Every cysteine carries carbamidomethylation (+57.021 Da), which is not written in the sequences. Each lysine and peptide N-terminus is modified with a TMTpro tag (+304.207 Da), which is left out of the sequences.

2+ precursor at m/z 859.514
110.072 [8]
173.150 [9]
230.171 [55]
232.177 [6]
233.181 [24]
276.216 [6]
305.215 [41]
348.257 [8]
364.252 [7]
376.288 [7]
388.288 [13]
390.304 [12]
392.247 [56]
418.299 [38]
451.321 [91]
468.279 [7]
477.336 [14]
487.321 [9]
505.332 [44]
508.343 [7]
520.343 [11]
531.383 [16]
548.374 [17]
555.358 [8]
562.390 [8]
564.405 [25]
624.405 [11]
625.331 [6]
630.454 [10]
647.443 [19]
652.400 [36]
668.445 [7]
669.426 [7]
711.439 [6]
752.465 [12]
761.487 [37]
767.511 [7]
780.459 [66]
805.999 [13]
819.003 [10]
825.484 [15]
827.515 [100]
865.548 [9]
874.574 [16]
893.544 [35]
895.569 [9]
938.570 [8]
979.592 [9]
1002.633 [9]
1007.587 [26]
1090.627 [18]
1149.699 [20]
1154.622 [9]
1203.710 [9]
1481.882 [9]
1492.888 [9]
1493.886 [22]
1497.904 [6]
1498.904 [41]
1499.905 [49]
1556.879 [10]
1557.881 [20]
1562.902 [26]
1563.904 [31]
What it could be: {"SIFQINM[Oxidation]IK": "99%"}
Mods: oxidation on M7 | Calculated mass: 1717.0094 Da | Explained intensity: 58% | Protein: Inosine-5'-monophosphate dehydrogenase 2 (IMPDH2, P12268) | Location: 280-288 | Peptide ends: one end was not made by the enzyme
Ion assignments:
| m/z | ion |
|---|---|
| 305.215 | cleaved tag |
| 364.252 | a1 |
| 392.247 | b1 |
| 451.321 | y1 |
| 477.336 | a2 |
| 487.321 | b2-H2O |
| 505.332 | b2 |
| 564.405 | y2 |
| 624.405 | a3 |
| 647.443 | y3-CH4SO |
| 652.400 | b3 |
| 711.439 | y3 |
| 752.465 | a4 |
| 761.487 | y4-CH4SO |
| 780.459 | b4 |
| 825.484 | y4 |
| 827.515 | p-CH4SO(2+) |
| 865.548 | a5 |
| 874.574 | y5-CH4SO |
| 893.544 | b5 |
| 938.570 | y5 |
| 979.592 | a6 |
| 1002.633 | y6-CH4SO |
| 1007.587 | b6 |
| 1090.627 | b7-CH4SO |
| 1149.699 | y7-CH4SO |
| 1154.622 | b7 |
| 1203.710 | b8-CH4SO |

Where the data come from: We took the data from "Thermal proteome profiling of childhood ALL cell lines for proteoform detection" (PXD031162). This sample is of Homo sapiens origin. Conditions of this sample: material: cells; health: childhood B cell precursor acute lymphoblastic leukemia; extract: soluble protein after heat treatment; fraction: 56. The sample was digested using trypsin. Data were collected with HCD fragmentation on Q Exactive HF.